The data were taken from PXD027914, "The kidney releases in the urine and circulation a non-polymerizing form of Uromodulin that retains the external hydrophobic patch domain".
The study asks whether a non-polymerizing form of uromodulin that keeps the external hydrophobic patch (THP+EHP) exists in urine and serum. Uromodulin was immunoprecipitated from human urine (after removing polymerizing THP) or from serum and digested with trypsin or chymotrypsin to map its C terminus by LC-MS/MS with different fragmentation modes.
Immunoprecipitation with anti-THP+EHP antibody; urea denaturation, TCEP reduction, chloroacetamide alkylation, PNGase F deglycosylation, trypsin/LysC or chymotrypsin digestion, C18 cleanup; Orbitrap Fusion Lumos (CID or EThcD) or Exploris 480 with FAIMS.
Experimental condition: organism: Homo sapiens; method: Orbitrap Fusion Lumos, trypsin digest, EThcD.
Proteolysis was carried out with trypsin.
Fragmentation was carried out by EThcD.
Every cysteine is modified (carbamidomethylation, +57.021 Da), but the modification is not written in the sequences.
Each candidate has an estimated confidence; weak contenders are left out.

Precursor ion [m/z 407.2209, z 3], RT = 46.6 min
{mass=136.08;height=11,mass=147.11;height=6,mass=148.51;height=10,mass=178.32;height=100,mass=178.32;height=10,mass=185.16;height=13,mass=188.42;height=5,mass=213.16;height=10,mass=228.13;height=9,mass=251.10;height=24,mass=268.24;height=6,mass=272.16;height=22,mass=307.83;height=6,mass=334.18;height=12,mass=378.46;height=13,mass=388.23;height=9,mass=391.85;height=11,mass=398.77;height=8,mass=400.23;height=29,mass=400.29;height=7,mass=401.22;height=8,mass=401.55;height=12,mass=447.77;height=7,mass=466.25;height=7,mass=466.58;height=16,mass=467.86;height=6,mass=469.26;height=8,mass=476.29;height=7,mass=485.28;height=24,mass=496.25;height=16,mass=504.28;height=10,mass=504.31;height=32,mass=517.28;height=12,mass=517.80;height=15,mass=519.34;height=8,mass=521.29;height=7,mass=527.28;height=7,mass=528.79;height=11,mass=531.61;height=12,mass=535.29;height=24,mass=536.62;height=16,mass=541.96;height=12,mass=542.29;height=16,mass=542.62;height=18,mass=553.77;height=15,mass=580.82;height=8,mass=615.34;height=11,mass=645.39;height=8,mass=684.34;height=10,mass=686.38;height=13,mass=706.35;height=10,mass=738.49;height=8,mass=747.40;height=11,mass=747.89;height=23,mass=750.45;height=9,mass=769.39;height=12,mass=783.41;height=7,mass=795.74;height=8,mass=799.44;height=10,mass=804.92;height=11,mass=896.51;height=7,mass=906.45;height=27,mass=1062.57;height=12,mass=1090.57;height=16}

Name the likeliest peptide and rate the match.
1. YSGLPAYHLAK, 99%

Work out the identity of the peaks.
147.11 -> y1 | 799.44 -> y7 | 400.23 -> y7++ | 485.28 -> y9++ | 528.79 -> y10++ | 615.34 -> z5 | 686.38 -> z6 | 896.51 -> z8 | 251.10 -> b2 | 535.29 -> c5 | 769.39 -> c7 | 906.45 -> c8 | 1090.57 -> c10 | 401.22 -> precursor-H2O+++ | 136.08 -> imm Y

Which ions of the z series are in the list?
z5, z6 and z8.